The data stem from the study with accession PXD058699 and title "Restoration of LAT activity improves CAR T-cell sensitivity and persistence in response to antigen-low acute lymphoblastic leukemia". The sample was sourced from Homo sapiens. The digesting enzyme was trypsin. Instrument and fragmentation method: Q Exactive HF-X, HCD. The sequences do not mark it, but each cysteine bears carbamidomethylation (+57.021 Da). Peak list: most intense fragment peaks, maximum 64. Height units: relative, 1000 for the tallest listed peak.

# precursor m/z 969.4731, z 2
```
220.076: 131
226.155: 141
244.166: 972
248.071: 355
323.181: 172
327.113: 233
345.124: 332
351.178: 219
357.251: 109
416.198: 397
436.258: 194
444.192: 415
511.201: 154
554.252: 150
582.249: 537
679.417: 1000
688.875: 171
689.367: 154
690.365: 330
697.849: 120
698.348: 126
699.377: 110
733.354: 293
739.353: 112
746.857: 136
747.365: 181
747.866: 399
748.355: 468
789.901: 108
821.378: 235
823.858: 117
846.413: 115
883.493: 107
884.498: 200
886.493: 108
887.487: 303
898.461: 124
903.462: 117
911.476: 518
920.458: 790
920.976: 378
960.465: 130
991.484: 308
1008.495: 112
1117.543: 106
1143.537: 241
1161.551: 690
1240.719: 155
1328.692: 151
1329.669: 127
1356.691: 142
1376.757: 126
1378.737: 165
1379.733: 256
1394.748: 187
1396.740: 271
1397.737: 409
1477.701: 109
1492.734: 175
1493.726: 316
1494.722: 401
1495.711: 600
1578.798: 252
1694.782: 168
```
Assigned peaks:
- y2-H2O, 226.16
- y2, 244.17
- a4, 323.18
- b4, 351.18
- y3, 357.25
- internal PPGAI, 436.26
- b5, 511.20
- a6, 554.25
- b6, 582.25
- y7, 679.42
- b9, 821.38
- y8, 846.41
- b10, 920.46
- p-H2O^2, 960.47
- b11, 991.48
- b13-H3PO4, 1161.55
- y14, 1356.69
- b18, 1694.78
Proposed sequence: HGGVCAPAAVATS[+79.9663]PPGAIPK - probable, 95%
Modifications: phosphorylation on S13
Theoretical neutral mass: 1936.9230 Da
Mass error: +4.4 ppm
Matched intensity: 37%
Bond coverage: 10 of 19
Order not fixed by the main ion series: H1-V4, P7-A9, P14-A17, P19-K20